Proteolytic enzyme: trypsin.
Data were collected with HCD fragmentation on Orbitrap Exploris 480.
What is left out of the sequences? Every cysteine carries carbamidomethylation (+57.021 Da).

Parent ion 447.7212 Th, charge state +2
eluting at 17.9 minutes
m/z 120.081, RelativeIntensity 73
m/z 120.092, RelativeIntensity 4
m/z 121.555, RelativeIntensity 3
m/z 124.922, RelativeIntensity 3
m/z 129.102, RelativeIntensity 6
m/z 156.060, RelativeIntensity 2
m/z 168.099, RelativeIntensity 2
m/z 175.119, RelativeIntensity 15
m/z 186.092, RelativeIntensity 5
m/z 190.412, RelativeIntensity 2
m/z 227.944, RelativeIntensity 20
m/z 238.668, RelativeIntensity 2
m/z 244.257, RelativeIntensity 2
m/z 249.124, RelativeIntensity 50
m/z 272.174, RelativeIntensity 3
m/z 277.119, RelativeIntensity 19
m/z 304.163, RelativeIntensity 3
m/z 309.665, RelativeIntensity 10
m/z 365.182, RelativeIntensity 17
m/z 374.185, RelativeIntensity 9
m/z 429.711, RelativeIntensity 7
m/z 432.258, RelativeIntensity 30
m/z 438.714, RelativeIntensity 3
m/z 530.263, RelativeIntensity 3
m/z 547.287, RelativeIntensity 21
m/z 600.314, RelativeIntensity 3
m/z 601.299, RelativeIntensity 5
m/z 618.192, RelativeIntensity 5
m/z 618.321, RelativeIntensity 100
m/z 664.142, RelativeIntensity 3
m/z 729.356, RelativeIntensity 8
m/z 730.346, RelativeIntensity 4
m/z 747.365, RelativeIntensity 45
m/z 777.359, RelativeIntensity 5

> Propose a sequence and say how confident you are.
FEADKER, 0.99

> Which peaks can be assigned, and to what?
immonium F at 120.08 | y1 at 175.12 | a2 at 249.12 | b2 at 277.12 | y2 at 304.16 | y5(2+) at 309.67 | y6-18(2+) at 365.18 | y6(2+) at 374.19 | y3 at 432.26 | p-18(2+) at 438.71 | y4-17 at 530.26 | y4 at 547.29 | y5-18 at 600.31 | y5-17 at 601.30 | y5 at 618.32 | y6-18 at 729.36 | y6-17 at 730.35 | y6 at 747.37

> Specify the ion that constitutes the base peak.
m/z: 618.321 | Ion: y5 | Description: the last 5 residues (ADKER), charge 1+